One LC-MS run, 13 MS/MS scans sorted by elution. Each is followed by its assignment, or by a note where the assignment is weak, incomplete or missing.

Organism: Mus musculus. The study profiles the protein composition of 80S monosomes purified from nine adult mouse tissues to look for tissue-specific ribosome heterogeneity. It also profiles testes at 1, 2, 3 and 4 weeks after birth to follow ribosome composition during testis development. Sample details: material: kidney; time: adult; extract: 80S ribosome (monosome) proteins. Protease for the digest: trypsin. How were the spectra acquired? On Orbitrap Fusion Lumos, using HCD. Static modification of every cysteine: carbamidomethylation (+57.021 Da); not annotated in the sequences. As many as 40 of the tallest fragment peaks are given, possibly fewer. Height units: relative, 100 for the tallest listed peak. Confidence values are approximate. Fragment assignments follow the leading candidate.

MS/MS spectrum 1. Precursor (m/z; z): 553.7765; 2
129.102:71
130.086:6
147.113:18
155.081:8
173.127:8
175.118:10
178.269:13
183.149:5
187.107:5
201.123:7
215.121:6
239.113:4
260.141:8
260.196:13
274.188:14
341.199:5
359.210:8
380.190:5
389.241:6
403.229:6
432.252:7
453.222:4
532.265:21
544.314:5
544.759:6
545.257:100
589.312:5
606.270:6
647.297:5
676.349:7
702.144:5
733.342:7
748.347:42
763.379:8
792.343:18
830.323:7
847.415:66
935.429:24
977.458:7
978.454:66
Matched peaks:
* 847.415 = y(7)
* 978.454 = y(8)
* 748.347 = y(6)
* 274.188 = y(2)
* 175.118 = y(1)
* 359.210 = b(3)
* 173.127 = int. VT-CO
* 260.141 = b(2)
* 201.123 = int. VT
* 403.229 = y(3)
* 647.297 = y(5)
* 341.199 = b(3)-H2O
Suggested sequence: KMVTEDEVR (very high, 99%)
Mods: none
Molecular formula: C45H79N13O17S
Monoisotopic mass: 1105.5438 Da
Explained intensity: 38%

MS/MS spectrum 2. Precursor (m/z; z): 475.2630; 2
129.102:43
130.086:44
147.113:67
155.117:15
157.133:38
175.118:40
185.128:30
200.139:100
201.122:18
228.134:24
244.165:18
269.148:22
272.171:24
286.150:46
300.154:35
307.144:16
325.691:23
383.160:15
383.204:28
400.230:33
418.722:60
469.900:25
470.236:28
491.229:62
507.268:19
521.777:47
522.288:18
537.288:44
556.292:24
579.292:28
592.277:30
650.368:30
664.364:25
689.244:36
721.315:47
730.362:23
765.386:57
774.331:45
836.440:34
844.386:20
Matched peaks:
* 418.722 = y(7)++
* 765.386 = y(6)
* 537.288 = y(4)
* 175.118 = y(1)
* 157.133 = a(2)
* 300.154 = b(3)
* 836.440 = y(7)
* 400.230 = y(3)
* 185.128 = b(2)
* 650.368 = y(5)
* 383.204 = y(6)++
* 272.171 = y(2)
* 325.691 = y(5)++
* 269.148 = y(4)++
Suggested sequence: IADLHQPR (very high, 99%)
Mods: none
Molecular formula: C41H68N14O12
Monoisotopic mass: 948.5141 Da
Explained intensity: 36%

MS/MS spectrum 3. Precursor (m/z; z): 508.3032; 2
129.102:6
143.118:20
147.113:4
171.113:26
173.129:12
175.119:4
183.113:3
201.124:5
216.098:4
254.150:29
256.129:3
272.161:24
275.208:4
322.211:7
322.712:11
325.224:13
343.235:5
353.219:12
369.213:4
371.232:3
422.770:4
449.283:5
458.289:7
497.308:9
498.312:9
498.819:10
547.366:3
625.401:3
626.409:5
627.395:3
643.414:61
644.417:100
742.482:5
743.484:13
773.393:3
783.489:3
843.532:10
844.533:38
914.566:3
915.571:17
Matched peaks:
* 644.417 = y(5)
* 743.484 = y(6)
* 322.712 = y(5)++
* 626.409 = y(5)-H2O
* 175.119 = y(1)
* 216.098 = b(2)
* 627.395 = y(5)-NH3
Suggested sequence: SQGVTVLRR (high, 95%)
Mods: none
Molecular formula: C42H78N16O13
Monoisotopic mass: 1014.5934 Da
Explained intensity: 28%
Likely also present: VATVPGTLKK [z=2] - y(1) 147.113, b(2) 171.113, b(3) 272.161, y(2) 275.208, y(6) 643.414, y(7) 742.482, y(9) 914.566

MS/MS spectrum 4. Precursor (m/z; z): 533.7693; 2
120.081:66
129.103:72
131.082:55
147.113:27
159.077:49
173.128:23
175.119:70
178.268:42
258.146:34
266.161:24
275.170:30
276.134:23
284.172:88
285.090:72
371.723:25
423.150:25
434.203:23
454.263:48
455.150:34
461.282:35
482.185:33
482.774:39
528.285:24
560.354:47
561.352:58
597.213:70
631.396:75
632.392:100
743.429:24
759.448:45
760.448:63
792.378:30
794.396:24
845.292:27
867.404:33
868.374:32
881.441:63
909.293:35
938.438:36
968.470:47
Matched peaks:
* 129.103 = y(1)-H2O
* 120.081 = immonium F
* 938.438 = y(8)
* 258.146 = y(2)-NH3
* 867.404 = y(7)
* 792.378 = b(7)
* 275.170 = y(2)
* 147.113 = y(1)
* 434.203 = y(7)++
Suggested sequence: KALCFGDQK (very high, 99%)
Mods: only the fixed ones
Molecular formula: C46H75N13O14S
Monoisotopic mass: 1065.5277 Da
Explained intensity: 20%

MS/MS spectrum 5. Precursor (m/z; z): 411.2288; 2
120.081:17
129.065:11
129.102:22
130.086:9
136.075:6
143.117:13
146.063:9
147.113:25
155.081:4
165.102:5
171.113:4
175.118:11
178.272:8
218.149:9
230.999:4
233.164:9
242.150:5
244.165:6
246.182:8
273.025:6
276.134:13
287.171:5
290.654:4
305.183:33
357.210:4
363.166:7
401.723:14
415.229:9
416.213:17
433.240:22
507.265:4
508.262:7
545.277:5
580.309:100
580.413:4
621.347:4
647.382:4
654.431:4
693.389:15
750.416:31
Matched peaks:
* 580.309 = y(5)
* 305.183 = y(3)
* 750.416 = y(7)
* 147.113 = y(1)
* 129.102 = y(1)-H2O
* 433.240 = y(4)
* 416.213 = y(4)-NH3
* 120.081 = immonium F
* 693.389 = y(6)
* 143.117 = int. GI-CO
* 276.134 = int. FQ
* 129.065 = b(2)
* 415.229 = y(4)-H2O
* 130.086 = y(1)-NH3
* 218.149 = y(2)
* 363.166 = int. FQS
* 287.171 = y(3)-H2O
* 242.150 = b(3)
* 290.654 = y(5)++
* 171.113 = int. GI
Suggested sequence: AGIFQSAK (very high, 99%)
Mods: none
Molecular formula: C37H60N10O11
Monoisotopic mass: 820.4443 Da
Explained intensity: 75%

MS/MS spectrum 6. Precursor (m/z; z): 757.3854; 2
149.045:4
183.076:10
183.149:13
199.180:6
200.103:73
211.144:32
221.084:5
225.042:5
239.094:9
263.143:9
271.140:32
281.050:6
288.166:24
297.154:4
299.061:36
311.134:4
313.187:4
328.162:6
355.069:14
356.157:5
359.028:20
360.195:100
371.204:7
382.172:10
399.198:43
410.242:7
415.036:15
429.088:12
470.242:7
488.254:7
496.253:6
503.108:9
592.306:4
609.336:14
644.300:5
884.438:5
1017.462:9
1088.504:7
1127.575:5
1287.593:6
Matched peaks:
* 496.253 = y(4)-H2O
* 199.180 = a(2)
* 1287.593 = y(11)
* 1127.575 = y(10)
* 884.438 = y(7)
* 644.300 = y(11)++
Suggested sequence: LLCSGVIEQHETK (high, 90%)
Mods: only the fixed ones
Molecular formula: C64H108N18O22S
Monoisotopic mass: 1512.7606 Da
Explained intensity: 6%

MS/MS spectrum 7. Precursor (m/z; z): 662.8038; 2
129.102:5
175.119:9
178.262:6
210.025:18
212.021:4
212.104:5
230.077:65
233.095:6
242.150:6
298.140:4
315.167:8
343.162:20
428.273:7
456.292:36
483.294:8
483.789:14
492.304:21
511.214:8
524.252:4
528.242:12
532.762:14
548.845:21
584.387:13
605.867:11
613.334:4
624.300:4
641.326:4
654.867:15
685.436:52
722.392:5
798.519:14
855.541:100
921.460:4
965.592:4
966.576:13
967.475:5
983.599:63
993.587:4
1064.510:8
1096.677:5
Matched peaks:
* 532.762 = y(9)++
* 1064.510 = y(9)
* 233.095 = a(2)
* 129.102 = y(1)-H2O
* 722.392 = y(6)
* 967.475 = y(8)
* 524.252 = y(9)-NH3++
Suggested sequence: EMPNMFGKENK (high, 90%)
Mods: none
Molecular formula: C56H89N15O18S2
Monoisotopic mass: 1323.5951 Da
Explained intensity: 7%

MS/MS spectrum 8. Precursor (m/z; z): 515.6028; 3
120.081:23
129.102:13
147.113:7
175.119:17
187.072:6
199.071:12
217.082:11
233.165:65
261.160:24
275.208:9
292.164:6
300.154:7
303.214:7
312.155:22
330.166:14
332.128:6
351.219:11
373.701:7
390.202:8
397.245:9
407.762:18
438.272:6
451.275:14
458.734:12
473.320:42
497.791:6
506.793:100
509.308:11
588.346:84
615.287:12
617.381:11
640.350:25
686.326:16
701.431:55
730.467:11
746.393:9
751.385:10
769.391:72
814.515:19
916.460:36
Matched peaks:
* 120.081 = immonium F
* 175.119 = y(1)
* 686.326 = y(5)
* 615.287 = y(4)
* 746.393 = b(6)
* 373.701 = b(6)++
Suggested sequence: RKQFADIAYNYR (high, 90%)
Mods: none
Molecular formula: C70H105N21O19
Monoisotopic mass: 1543.7896 Da
Explained intensity: 10%
Likely also present: ESLIDGIKR [z=2] - b(2) 217.082, y(2) 303.214, b(3) 330.166, y(4) 473.320, y(5) 588.346, y(6) 701.431, y(7) 814.515

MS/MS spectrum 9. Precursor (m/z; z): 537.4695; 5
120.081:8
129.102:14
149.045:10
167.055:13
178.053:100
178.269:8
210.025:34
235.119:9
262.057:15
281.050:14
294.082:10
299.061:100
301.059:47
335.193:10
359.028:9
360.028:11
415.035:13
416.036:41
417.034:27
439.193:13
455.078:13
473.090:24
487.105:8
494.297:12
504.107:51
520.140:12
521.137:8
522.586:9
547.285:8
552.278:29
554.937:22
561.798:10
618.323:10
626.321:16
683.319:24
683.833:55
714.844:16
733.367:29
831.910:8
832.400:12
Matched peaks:
* 554.937 = y(14)+++
* 714.844 = y(12)++
* 618.323 = y(6)
* 522.586 = y(13)+++
* 120.081 = immonium F
* 831.910 = y(14)++
* 547.285 = y(5)
Suggested sequence: KFFQEEVIPHHTEWEKAGEVSR (low, 60%)

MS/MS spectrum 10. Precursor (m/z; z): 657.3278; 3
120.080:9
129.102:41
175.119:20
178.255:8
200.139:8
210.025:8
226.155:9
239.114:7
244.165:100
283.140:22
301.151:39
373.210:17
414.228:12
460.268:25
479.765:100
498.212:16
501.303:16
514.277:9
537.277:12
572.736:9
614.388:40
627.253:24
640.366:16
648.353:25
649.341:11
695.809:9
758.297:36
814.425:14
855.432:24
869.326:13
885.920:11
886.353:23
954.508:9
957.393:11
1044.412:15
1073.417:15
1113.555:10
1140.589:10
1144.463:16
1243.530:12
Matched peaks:
* 175.119 = y(1)
* 1144.463 = y(9)
* 1073.417 = y(8)
* 1243.530 = y(10)
* 885.920 = y(15)++
* 695.809 = y(11)++
* 120.080 = b(3)-H2O++
* 572.736 = y(9)++
* 200.139 = b(2)
Suggested sequence: AKGPILFVAGQDDHCWR (high, 90%)
Mods: only the fixed ones
Molecular formula: C88H132N26O24S
Monoisotopic mass: 1968.9629 Da
Explained intensity: 13%
Likely also present: IQKLESDISAQMEYCR [z=3] - y(3) 498.212, y(4) 627.253, y(5) 758.297, y(6) 886.353, y(7) 957.393

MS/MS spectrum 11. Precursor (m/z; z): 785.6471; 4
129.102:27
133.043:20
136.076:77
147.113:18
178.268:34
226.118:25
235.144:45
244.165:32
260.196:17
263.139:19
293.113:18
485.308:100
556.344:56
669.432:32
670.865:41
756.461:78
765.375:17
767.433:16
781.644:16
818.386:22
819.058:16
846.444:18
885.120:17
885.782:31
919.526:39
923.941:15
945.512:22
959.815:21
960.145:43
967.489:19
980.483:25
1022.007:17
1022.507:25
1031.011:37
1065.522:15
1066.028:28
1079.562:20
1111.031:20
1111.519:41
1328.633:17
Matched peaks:
* 485.308 = y(4)
* 756.461 = y(7)
* 136.076 = immonium Y
* 556.344 = y(5)
* 235.144 = a(2)
* 960.145 = y(26)+++ M+1
* 919.526 = y(8)
* 1031.011 = b(19)++
* 669.432 = y(6)
* 129.102 = y(1)-H2O
* 226.118 = int. PQ
* 1022.507 = b(19)-NH3++
* 980.483 = b(18)++
* 959.815 = y(26)+++
* 1111.031 = b(20)++
* 1079.562 = y(9)
* 133.043 = immonium C(cam)
* 263.139 = b(2)
* 147.113 = y(1)
* 260.196 = y(2)
* 1022.007 = b(19)-H2O++
* 885.120 = y(24)+++
* 923.941 = b(17)++
Suggested sequence: YVSHGATGKGNDQVRFELTCYSLAPQIK (high, 90%)
Mods: only the fixed ones
Molecular formula: C138H215N39O43S
Monoisotopic mass: 3138.5557 Da
Explained intensity: 66%

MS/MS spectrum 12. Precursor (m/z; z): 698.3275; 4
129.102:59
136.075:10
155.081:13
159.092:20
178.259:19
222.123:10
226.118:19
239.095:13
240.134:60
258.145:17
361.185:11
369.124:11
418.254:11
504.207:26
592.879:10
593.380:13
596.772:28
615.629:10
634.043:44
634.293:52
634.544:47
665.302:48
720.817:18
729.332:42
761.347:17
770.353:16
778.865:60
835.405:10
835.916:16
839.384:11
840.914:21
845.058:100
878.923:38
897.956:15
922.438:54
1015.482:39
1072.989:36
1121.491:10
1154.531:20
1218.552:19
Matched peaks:
* 845.058 = y(22)+++
* 778.865 = y(13)++
* 240.134 = b(2)-H2O
* 922.438 = y(16)++
* 634.293 = y(22)++++ M+1
* 665.302 = y(11)++
* 634.544 = y(22)++++ M+2
* 634.043 = y(22)++++
* 729.332 = y(12)++
* 1015.482 = y(17)++
* 878.923 = y(15)++
* 1072.989 = y(18)++
* 596.772 = y(10)++
* 504.207 = int. PGAYD
* 1154.531 = y(19)++
* 159.092 = immonium W
* 1218.552 = y(21)++
* 226.118 = int. PGA
* 720.817 = y(12)-NH3++
* 761.347 = b(7)
* 258.145 = b(2)
* 770.353 = y(13)-NH3++
* 155.081 = int. PG
* 418.254 = y(3)
* 136.075 = immonium Y
* 835.405 = b(15)++
* 1121.491 = b(10)
Suggested sequence: KEPGAYDWSSIVQHACELEGDRSR (very high, 99%)
Mods: only the fixed ones
Molecular formula: C118H180N36O41S
Monoisotopic mass: 2789.2827 Da
Explained intensity: 80%

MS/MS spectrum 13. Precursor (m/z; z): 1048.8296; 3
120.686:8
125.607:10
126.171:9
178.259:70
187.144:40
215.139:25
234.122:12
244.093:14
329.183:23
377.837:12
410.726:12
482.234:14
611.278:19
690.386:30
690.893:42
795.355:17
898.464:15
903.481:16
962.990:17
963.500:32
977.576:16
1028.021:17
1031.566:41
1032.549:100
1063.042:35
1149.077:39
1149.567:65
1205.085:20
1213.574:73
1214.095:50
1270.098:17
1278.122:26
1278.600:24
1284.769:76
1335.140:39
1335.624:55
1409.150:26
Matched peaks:
* 1213.574 = y(21)++
* 690.893 = y(11)++ M+1
* 187.144 = a(2)
* 1335.140 = y(23)++
* 1149.077 = y(20)++
* 1063.042 = y(18)++
* 963.500 = y(16)++ M+1
* 690.386 = y(11)++
* 1278.122 = y(22)++
* 215.139 = b(2)
* 329.183 = b(3)
* 1205.085 = y(21)-NH3++
* 962.990 = y(16)++
* 898.464 = y(15)++
* 244.093 = int. GDA
Suggested sequence: TLNFNEEGDAEEAMVDNWRPAQPLKNR (high, 90%)
Mods: none
Molecular formula: C134H206N40O46S
Monoisotopic mass: 3143.4731 Da
Explained intensity: 41%